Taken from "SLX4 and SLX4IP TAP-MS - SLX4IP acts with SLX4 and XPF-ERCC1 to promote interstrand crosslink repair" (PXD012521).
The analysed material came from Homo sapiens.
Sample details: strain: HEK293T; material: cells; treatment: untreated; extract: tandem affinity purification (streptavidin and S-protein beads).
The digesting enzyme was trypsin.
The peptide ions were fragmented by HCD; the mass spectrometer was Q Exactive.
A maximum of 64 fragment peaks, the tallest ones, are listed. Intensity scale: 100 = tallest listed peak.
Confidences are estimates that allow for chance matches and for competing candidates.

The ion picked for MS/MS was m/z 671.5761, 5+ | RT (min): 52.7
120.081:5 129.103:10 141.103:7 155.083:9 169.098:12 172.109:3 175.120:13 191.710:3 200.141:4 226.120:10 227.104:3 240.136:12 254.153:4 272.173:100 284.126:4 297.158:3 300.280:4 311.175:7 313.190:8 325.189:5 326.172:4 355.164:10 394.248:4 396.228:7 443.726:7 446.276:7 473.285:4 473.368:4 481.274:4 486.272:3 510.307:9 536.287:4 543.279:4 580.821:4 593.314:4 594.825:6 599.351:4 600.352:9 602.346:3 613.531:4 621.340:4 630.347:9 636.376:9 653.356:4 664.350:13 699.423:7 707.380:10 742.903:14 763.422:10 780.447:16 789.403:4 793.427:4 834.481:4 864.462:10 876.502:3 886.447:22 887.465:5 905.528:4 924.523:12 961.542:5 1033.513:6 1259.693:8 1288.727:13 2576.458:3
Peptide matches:
1. APADPGKAGVPGVAAPGAPAAAPPAKEIPEVLVDPR 0.90
Modified residues: none | Monoisotopic mass: 3352.8143 Da | Explained intensity: 63% | Bonds covered: 14 of 35 | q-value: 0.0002 | From protein: Serine/threonine-protein kinase PLK1 (PLK1, P53350) | Position in protein: 13-48 | Organism: Homo sapiens | Precursor neutral mass: 3352.844 Da | Order taken from the database: A1-P2, P5-V10, P11-A14, P16-G17, P19-A22, P23-I28, P29-V31, V33-D34
Ions assigned:
* 141.103 = a2
* 155.083 = int(PG)
* 169.098 = b2
* 175.120 = y1
* 200.141 = int(KA)
* 226.120 = int(APG)
* 227.104 = int(PE)
* 240.136 = b3
* 254.153 = int(GVP)
* 272.173 = y2
* 284.126 = int(PAD)
* 297.158 = int(AAPG)
* 311.175 = int(GVPG)
* 325.189 = int(AGVP)
* 326.172 = int(PEV)
* 355.164 = b4
* 394.248 = int(PPAK)
* 396.228 = int(PGVAA)
* 486.272 = y4
* 510.307 = y9-18^2
* 594.825 = b14^2
* 599.351 = y5
* 621.340 = b15-18^2
* 630.347 = b15^2
* 636.376 = int(PPAKEI)
* 653.356 = int(PEVLVD)
* 707.380 = b17^2
* 742.903 = b18^2
* 780.447 = y14^2
* 864.462 = b10
* 924.523 = y8
* 1259.693 = b15